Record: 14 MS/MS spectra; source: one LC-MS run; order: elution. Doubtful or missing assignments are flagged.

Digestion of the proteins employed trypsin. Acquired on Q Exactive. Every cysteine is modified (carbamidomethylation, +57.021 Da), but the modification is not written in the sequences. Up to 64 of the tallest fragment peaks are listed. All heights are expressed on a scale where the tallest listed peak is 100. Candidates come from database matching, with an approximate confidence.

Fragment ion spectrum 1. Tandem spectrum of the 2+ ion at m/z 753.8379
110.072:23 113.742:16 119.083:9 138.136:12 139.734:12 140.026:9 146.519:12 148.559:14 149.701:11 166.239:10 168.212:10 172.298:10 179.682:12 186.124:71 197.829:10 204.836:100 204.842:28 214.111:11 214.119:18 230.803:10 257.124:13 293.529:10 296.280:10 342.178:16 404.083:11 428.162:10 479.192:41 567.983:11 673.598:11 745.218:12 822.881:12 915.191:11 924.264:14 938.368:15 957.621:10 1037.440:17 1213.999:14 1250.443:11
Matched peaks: y4 at 479.192, y8 at 938.368, y9 at 1037.440, b2 at 214.119, b3 at 342.178, a2 at 186.124
Best match: NVQQVECAVCGDK
Confidence in the match: 90%

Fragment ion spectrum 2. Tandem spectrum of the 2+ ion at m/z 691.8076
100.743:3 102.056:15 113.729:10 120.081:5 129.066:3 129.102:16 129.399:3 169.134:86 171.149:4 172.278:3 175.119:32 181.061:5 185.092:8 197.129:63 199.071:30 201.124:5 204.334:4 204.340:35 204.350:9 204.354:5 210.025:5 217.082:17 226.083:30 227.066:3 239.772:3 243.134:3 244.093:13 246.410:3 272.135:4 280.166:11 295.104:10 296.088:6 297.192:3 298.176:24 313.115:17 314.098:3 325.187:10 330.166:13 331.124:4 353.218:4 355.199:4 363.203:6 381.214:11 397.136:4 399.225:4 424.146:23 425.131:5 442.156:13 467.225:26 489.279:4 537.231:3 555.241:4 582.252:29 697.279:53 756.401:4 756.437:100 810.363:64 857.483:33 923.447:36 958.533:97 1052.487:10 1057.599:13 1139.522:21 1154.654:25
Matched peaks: y1 at 175.119, y3 at 467.225, y4 at 582.252, y5 at 697.279, y6 at 810.363, y7 at 923.447, y8 at 1052.487, y9 at 1139.522, b2 at 244.093, b3 at 331.124, b2-H2O at 226.083, b2-NH3 at 227.066, b3-H2O at 313.115, b3-NH3 at 314.098, b4-H2O at 442.156, b5-H2O at 555.241, a1 at 102.056, internal SEL at 330.166
Best match: ENSELIDDYER
Confidence in the match: 99%

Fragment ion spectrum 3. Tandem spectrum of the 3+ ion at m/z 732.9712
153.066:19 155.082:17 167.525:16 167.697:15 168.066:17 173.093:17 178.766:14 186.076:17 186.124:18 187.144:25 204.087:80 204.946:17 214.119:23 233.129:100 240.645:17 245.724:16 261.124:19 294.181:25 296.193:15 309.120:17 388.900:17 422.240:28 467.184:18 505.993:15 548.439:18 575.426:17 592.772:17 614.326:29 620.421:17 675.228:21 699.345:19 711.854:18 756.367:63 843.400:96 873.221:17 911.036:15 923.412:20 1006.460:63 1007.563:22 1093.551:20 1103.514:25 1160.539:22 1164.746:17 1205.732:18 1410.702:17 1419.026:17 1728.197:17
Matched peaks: y2 at 294.181, y4 at 422.240, y6 at 699.345, y7 at 756.367, y8 at 843.400, y9 at 1006.460, y10 at 1103.514, y11 at 1160.539, b5 at 675.228
Best match: CPQECSSSTGPYSGYNGAFK
Confidence in the match: 90%

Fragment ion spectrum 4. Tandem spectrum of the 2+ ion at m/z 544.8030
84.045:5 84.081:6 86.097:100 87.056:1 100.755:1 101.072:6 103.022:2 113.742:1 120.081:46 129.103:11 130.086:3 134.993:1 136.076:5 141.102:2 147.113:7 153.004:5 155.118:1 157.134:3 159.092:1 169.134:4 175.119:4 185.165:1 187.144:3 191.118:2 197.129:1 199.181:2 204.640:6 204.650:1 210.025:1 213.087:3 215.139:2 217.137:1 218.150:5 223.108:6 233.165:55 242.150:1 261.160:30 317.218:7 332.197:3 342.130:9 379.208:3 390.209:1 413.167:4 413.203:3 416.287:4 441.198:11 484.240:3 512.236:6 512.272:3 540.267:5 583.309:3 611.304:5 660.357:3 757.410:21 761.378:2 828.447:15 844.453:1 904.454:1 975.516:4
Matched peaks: y1 at 147.113, y2 at 218.150, y3 at 317.218, y4 at 416.287, y6 at 660.357, y7 at 757.410, y7(2+) at 379.208, y8 at 828.447, y9 at 975.516, b2 at 261.160, b3 at 332.197, y1-H2O at 129.103, y1-NH3 at 130.086, a2 at 233.165, internal PD at 213.087, internal PDE at 342.130, internal APDE at 413.167, internal PDEV at 441.198, internal PDEVV at 540.267, internal PDEVVA at 611.304, E-H2O immonium at 84.045, K-NH3 immonium at 84.081, L/I immonium at 86.097, F immonium at 120.081
Best match: IFAPDEVVAK
Confidence in the match: 99%

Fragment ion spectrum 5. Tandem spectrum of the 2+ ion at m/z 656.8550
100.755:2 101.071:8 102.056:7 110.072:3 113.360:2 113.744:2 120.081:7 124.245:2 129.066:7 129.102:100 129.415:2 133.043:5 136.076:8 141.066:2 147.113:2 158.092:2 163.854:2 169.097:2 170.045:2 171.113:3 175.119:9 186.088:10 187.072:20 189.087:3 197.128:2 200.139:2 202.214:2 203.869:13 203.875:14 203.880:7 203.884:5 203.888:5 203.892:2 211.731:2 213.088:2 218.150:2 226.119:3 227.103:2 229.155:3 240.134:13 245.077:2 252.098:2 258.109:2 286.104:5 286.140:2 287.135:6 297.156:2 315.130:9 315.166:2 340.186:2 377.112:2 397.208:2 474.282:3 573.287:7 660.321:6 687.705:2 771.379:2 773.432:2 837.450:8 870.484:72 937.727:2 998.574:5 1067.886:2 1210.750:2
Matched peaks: y1 at 175.119, y3 at 474.282, y6 at 773.432, y7 at 870.484, y8 at 998.574, b2 at 129.066, b3 at 186.088, b4 at 315.130, a2 at 101.071, a3 at 158.092, a4 at 287.135, internal AGE at 258.109, internal GEK-H2O at 297.156, internal GEK at 315.166, internal PGLE at 397.208, E immonium at 102.056
Best match: GAGEKPGLEIWR
Confidence in the match: 99%

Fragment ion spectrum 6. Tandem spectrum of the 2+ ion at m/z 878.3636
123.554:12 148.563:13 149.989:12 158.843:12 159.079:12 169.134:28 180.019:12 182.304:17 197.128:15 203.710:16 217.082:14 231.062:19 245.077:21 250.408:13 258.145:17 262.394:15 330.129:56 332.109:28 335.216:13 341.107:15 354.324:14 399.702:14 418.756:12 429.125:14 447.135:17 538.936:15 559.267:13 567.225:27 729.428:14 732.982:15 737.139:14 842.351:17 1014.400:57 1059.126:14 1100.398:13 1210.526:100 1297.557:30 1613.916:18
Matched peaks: y4 at 567.225, y6 at 842.351, y8 at 1014.400, y10 at 1210.526, y11 at 1297.557, b3 at 330.129, y2-H2O at 258.145, internal DES at 332.109, internal DDES at 447.135
Best match: VDDESPVGDQFCMEK
Confidence in the match: 90%

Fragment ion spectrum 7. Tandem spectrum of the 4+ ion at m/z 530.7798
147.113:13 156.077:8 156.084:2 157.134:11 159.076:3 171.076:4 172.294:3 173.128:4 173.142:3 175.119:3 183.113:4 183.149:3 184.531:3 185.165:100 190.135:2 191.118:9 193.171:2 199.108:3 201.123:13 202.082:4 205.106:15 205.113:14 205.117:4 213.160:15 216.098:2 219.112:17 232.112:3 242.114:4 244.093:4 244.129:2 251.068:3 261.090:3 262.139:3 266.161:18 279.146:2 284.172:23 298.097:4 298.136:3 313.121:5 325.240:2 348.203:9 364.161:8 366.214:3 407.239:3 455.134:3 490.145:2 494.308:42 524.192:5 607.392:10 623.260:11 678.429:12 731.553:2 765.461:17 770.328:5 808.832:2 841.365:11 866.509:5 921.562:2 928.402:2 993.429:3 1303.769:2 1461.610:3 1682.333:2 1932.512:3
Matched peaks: y1 at 147.113, y2 at 284.172, y4 at 494.308, y5 at 607.392, y6 at 678.429, y7 at 765.461, y8 at 866.509, b2 at 213.160, y2-H2O at 266.161, a2 at 185.165, internal AS at 159.076, internal FA-CO at 191.118, internal SN at 202.082, internal NT at 216.098, internal FA at 219.112, internal HC at 298.097, internal PIH at 348.203, internal PEH at 364.161, internal PEHC at 524.192, internal PEHCV at 623.260, internal PEHCVF at 770.328
Best match: VIPEHCVFASNTSALPIHK
Confidence in the match: 90%

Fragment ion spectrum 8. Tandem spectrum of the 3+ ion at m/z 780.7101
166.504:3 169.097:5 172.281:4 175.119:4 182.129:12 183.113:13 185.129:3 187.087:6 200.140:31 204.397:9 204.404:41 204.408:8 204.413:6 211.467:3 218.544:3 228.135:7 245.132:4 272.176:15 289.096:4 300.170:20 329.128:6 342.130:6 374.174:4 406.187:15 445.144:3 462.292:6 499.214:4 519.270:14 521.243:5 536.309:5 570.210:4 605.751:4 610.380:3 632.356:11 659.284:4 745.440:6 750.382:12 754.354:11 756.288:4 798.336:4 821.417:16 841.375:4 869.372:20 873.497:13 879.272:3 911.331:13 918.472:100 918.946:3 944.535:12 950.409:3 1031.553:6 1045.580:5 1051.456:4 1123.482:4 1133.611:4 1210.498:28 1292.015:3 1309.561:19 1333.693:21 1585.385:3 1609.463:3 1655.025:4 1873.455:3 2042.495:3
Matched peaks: y4 at 462.292, y6 at 750.382, y7 at 821.417, y8 at 918.472, y9 at 1031.553, b2 at 300.170, b6 at 798.336, b7 at 869.372, b10 at 1210.498, b10(2+) at 605.751, b11 at 1309.561, a2 at 272.176, a7 at 841.375, internal PAC at 329.128, internal PED at 342.130, internal PACQTT at 659.284
Best match: LWCNSHAPEDVLPACQTTLK
Confidence in the match: 90%

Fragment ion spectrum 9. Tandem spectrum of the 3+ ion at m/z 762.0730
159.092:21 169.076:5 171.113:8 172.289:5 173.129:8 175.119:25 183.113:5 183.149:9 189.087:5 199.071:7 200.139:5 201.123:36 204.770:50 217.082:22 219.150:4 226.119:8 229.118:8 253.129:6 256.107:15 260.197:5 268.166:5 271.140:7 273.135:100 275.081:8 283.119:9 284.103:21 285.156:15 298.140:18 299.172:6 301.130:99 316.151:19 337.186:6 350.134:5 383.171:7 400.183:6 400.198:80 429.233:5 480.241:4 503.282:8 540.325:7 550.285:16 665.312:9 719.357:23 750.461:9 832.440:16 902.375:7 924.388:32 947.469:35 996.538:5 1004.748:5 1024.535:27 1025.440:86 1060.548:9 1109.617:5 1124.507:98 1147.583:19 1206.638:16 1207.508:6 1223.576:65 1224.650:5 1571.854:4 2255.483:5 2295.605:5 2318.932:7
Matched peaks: y2 at 260.197, y4 at 503.282, y6 at 719.357, y7 at 832.440, y8 at 947.469, y9 at 1060.548, y10 at 1147.583, b2 at 171.113, b3 at 285.156, b5 at 540.325, b7 at 750.461, b9 at 1024.535, b11 at 1224.650, b11-H2O at 1206.638, a9 at 996.538
Best match: LGNVRPICNLSIDLSEENLK
Confidence in the match: 99%
Probably co-isolated: NWVVTGSDDMMLR [z=2] - y1 at 175.119, b2 at 301.130, b3 at 400.198, y4 at 550.285, y5 at 665.312, y8 at 924.388, y9 at 1025.440, y10 at 1124.507, y11 at 1223.576

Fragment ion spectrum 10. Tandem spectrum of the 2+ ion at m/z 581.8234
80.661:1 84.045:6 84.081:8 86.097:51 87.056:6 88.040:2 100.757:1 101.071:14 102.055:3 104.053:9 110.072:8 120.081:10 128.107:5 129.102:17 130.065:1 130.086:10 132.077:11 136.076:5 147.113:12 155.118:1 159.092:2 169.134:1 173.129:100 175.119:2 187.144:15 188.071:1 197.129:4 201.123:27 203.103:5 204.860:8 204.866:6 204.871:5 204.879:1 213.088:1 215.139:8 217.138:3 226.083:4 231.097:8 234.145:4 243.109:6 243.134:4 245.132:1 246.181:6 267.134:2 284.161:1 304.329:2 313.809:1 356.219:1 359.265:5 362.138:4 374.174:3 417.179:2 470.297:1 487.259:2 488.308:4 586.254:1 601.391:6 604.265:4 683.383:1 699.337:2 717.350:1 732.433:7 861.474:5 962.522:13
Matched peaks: y1 at 147.113, y2 at 246.181, y3 at 359.265, y4 at 488.308, y5 at 601.391, y6 at 732.433, y7 at 861.474, y8 at 962.522, b2 at 201.123, y1-H2O at 129.102, y1-NH3 at 130.086, y4-H2O at 470.297, b3-H2O at 284.161, a2 at 173.129, internal TE-CO at 203.103, internal TE-H2O at 213.088, internal LE-CO at 215.139, internal ML-CO at 217.138, internal TE at 231.097, internal LE at 243.134, internal ML at 245.132, internal LEL at 356.219, internal TEM at 362.138, internal EML at 374.174, internal MLEL at 487.259, E-H2O immonium at 84.045, K-NH3 immonium at 84.081, L/I immonium at 86.097, E immonium at 102.055, M immonium at 104.053
Best match: TVTEMLELVK
Confidence in the match: 99%

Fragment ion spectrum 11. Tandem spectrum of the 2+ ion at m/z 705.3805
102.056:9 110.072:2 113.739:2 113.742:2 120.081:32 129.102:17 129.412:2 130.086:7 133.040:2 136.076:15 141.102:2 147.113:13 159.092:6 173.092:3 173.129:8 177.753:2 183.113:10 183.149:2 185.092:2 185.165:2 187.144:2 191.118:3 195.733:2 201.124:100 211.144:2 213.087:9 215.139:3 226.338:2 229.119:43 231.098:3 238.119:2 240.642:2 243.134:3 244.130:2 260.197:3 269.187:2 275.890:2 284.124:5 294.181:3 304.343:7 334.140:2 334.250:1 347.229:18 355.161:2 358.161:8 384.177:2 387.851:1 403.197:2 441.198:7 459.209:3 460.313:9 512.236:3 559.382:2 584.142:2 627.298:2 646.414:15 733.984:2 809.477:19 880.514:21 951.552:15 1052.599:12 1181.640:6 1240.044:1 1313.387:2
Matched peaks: y1 at 147.113, y2 at 260.197, y3 at 347.229, y4 at 460.313, y5 at 559.382, y6 at 646.414, y7 at 809.477, y8 at 880.514, y9 at 951.552, y10 at 1052.599, y11 at 1181.640, b2 at 229.119, b3 at 358.161, b4 at 459.209, y1-H2O at 129.102, y1-NH3 at 130.086, b4-H2O at 441.198, b5-H2O at 512.236, a2 at 201.124, internal TA at 173.092, internal ET-H2O at 213.087, internal LE-CO at 215.139, internal ET at 231.098, internal LE at 243.134, internal TAA at 244.130, E immonium at 102.056, Y immonium at 136.076
Best match: DLETAAYSVISLK
Confidence in the match: 99%

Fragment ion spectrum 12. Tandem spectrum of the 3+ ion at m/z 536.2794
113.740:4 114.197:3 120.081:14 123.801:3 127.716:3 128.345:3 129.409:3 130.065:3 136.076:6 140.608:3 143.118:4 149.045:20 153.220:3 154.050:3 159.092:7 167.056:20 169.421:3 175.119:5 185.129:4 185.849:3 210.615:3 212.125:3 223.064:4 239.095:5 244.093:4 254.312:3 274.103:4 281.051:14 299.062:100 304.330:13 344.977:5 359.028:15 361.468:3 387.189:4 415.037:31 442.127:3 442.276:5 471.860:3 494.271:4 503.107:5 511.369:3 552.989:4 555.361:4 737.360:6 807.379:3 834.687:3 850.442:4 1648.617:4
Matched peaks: y1 at 175.119, y3(2+) at 212.125, y4 at 494.271, y6 at 737.360, y7 at 850.442, b3 at 274.103, b4 at 387.189, F immonium at 120.081, W immonium at 159.092
Best match: SEGIIWALDQATFR
Confidence in the match: 90%

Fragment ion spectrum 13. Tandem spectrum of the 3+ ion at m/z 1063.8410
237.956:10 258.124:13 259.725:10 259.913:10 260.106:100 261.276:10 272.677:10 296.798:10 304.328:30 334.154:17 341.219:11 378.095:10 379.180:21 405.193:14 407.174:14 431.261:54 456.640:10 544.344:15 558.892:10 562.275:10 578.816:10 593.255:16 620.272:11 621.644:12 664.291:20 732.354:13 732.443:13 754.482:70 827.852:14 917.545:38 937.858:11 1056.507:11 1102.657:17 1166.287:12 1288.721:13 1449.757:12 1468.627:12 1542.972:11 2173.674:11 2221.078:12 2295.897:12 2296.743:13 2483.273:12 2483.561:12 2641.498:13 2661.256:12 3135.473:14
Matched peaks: y4 at 431.261, y5 at 544.344, y5(2+) at 272.677, y7 at 754.482, y8 at 917.545, y10 at 1102.657, y12 at 1288.721, b3 at 260.106, b4 at 407.174, b5 at 593.255, b6 at 664.291, a4 at 379.180, internal WA at 258.124, internal FW at 334.154, internal LIN at 341.219, internal FWA at 405.193
Best match: GAMFWALDLDDFSGSQCGEGKYPLINAVK
Confidence in the match: 90%

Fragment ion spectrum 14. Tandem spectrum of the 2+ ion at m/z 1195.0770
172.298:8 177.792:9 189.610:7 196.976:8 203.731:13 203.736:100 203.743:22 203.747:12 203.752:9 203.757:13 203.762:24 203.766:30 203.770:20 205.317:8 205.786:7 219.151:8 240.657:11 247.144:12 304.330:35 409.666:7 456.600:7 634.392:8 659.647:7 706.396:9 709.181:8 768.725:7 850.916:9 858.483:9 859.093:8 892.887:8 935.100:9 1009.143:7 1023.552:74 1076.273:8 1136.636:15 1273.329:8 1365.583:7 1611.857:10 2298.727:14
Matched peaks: y5 at 634.392, y8 at 1023.552, y9 at 1136.636, b2 at 247.144, a2 at 219.151
Best match: VFIM[+15.9949]DNCEDIIPEYLNFIK
Confidence in the match: 60%